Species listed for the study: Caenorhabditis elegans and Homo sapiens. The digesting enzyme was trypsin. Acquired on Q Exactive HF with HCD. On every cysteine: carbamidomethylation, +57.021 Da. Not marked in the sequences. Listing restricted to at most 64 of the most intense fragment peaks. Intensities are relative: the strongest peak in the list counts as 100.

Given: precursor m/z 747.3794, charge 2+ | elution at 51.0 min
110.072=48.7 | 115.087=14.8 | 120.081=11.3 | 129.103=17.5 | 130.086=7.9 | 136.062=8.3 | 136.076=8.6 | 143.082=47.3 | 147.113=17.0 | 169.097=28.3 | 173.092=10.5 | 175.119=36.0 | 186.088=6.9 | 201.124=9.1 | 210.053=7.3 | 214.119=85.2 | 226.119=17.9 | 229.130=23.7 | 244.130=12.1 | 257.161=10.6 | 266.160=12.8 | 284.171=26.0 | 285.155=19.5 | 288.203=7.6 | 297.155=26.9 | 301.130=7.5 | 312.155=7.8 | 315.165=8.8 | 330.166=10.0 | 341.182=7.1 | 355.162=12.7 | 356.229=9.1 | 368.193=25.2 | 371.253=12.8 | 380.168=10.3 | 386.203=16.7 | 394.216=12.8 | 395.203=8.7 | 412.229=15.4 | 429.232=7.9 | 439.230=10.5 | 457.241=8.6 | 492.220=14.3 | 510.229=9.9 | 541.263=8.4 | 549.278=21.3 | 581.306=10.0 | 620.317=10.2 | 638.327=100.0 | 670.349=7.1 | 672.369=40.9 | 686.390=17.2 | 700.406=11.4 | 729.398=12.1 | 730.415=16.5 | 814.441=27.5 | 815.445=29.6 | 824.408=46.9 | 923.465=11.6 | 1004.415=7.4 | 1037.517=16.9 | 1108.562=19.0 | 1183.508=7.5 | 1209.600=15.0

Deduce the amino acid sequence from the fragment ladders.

Precursor at m/z 747.3794 and 2+, hence neutral mass 1492.744 Da.

Stepping through the y ions from the C-terminus, beginning from water plus a proton (19.018):
y1 147.113: +128.095 = K
y2 284.171: +137.058 = H
y3 412.229: +128.058 = Q
y5 638.327: +226.098 = possibly E + P (order not shown)
y6 824.408: +186.081 = W
y7 923.465: +99.057 = V
y8 1037.517: +114.052 = N
y9 1108.562: +71.045 = A
y10 1209.600: +101.038 = T
Gap between the last y ion and the whole peptide (MH+): 284.15 = possibly Q + R (order not shown)

With a proton (1.007) as the starting point, the b ladder from the N-terminus reads:
b2 143.082: +142.075 = a mass that would fit A + A
b3 214.119: +71.037 = A
b4 285.155: +71.036 = A
b5 386.203: +101.048 = T
b6 457.241: +71.038 = A
b8 670.349: +213.108 = possibly G + R, or N + V (order not shown)

Combined: (142.075 Da)AATANVW(226.098 Da)QHK. These steps give only the mass of each gap.

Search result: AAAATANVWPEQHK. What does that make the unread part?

The gap of 142.075 is AA, calculated 142.074.
The gap of 226.098 is PE, calculated 226.095.
Total: 1492.742 Da calculated, 1492.744 Da from the precursor.

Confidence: secure, 99%
Annotated peaks: immonium H 110.072 | a2 115.087 | y1-H2O 129.103 | y1-NH3 130.086 | b2 143.082 | y1 147.113 | AT internal 173.092 | AN internal 186.088 | b3 214.119 | AAT-H2O internal 226.119 | AAT internal 244.130 | a4 257.161 | y2-H2O 266.160 | y2 284.171 | b4 285.155 | AAAT internal 315.165 | PEQ internal 355.162 | b5-H2O 368.193 | b5 386.203 | y3-NH3 395.203 | y3 412.229 | b6-H2O 439.230 | b6 457.241 | PEQH internal 492.220 | y5-H2O 620.317 | y5 638.327 | b8 670.349 | y6 824.408 | y7 923.465 | y8 1037.517 | y9 1108.562 | y10 1209.600